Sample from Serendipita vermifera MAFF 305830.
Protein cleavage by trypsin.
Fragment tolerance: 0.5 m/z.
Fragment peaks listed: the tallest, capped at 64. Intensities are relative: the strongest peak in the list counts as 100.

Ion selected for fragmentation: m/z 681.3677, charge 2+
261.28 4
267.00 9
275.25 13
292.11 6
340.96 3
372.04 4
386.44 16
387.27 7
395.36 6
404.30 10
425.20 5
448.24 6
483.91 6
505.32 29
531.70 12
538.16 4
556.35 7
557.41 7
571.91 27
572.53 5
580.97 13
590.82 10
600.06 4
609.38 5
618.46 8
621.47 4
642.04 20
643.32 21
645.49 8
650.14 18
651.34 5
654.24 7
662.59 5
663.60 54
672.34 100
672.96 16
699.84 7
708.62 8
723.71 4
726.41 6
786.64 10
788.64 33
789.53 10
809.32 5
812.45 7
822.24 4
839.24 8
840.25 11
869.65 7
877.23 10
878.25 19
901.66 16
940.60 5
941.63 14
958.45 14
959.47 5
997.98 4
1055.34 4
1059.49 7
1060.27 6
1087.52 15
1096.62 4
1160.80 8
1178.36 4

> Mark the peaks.
505.32: y4, 618.46: y5 +L, 788.64: y7 +GL, 901.66: y8 +L, 1160.80: y11 +TTG, 580.97: y11++, 1087.52: b11, 571.91: y11-H2O++, 556.35: b6-H2O, 726.41: b8-H2O, 275.25: y2 or a3, 404.30: y3 or b4, 941.63: b10-NH3 or y9-NH3, 958.45: b10 or y9, 672.34: p-H2O++, 789.53: y7 iso1

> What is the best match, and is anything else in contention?
SNTTGLGLLTEQK [high, 99%]

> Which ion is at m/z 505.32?
The ion at m/z 505.32 is y4, corresponding to the last 4 residues (TEQK), charge 1+.